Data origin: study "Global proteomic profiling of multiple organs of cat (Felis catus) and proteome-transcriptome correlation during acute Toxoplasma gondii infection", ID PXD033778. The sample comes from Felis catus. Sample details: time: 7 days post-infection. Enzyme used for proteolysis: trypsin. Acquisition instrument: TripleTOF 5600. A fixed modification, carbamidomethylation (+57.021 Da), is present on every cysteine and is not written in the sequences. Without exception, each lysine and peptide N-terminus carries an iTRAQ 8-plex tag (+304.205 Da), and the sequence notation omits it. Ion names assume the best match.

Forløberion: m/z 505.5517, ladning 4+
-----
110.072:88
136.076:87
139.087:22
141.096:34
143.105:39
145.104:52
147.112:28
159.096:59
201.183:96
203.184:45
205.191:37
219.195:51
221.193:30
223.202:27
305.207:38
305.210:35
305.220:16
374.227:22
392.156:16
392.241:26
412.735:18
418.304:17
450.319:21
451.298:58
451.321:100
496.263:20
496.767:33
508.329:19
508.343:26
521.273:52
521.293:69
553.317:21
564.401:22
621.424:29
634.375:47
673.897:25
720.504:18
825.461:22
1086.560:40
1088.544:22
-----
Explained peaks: 451.321 is y1 | 508.343 is y2 | 621.424 is y3 | 720.504 is y4 | 392.241 is b1 | 521.293 is b2 | 634.375 is b3 | 110.072 is H immonium | 159.096 is W immonium
Likeliest peptide: SELLWQTHVLGK
Reliability: 0.99
Lower-ranked matches: none in contention
Monoisotopic mass: 2018.1774 Da
Error: +0.1 ppm
Share of listed intensity explained: 30%
Bond coverage: 7 of 11
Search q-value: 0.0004
Neutral mass: 2018.178 Da
Stretches of unproven order: L4-H8